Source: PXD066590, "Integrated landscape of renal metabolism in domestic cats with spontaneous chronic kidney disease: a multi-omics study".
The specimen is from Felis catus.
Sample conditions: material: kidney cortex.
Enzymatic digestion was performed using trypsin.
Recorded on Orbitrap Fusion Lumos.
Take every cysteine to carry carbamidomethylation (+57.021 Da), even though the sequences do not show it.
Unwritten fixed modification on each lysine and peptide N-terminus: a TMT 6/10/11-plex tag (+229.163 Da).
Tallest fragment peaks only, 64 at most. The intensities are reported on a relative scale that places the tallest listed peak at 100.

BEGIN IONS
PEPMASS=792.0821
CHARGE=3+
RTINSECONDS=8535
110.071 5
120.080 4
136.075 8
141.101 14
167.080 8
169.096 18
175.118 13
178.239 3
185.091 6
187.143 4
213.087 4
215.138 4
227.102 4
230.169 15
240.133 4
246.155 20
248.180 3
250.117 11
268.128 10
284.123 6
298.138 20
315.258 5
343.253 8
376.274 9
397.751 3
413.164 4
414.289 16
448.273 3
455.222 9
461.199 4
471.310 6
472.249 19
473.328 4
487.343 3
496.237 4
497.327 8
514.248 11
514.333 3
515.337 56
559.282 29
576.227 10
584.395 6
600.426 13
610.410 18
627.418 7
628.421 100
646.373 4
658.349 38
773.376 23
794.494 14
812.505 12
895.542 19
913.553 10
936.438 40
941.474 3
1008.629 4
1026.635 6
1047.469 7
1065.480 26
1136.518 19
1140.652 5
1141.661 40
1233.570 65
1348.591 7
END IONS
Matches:
1. LATLPSTLDPAEYDVSPEAR: confident
Formula: C102[13C]4H169N24[15N]O36
Calculated mass: 2373.2267 Da
Error: -0.9 ppm
Explained intensity: 89%
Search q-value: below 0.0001
Protein match: NADH dehydrogenase [ubiquinone] 1 beta subcomplex subunit 4 (NDUFB4, A0ABI7YHT9)
Location: 11-30
Organism: Felis catus
Neutral mass: 2373.224 Da
Stretches of unproven order: P5-S6, P17-E18
Peak identities: 136.075 [immonium Y] | 141.101 [internal-PA-CO] | 167.080 [internal-PS-H2O] | 169.096 [internal-PA] | 175.118 [y1] | 185.091 [internal-PS] | 187.143 [internal-TL-CO] | 213.087 [internal-DP] | 215.138 [internal-TL] | 227.102 [internal-PE] | 230.169 [cleaved tag] | 246.155 [y2] | 284.123 [internal-DPA] | 298.138 [internal-PAE] | 315.258 [a1] | 343.253 [b1] | 413.164 [internal-DPAE] | 414.289 [b2] | 455.222 [y4-NH3] | 461.199 [internal-PAEY] | 472.249 [y4] | 487.343 [a3] | 497.327 [b3-H2O] | 514.248 [internal-PSTLD] | 515.337 [b3] | 559.282 [y5] | 576.227 [internal-PAEYD] | 600.426 [a4] | 610.410 [b4-H2O] | 628.421 [b4] | 658.349 [y6] | 773.376 [y7] | 794.494 [b6-H2O] | 812.505 [b6] | 895.542 [b7-H2O] | 913.553 [b7] | 936.438 [y8] | 1008.629 [b8-H2O] | 1026.635 [b8] | 1047.469 [y9-H2O] | 1065.480 [y9] | 1136.518 [y10] | 1141.661 [b9] | 1233.570 [y11] | 1348.591 [y12]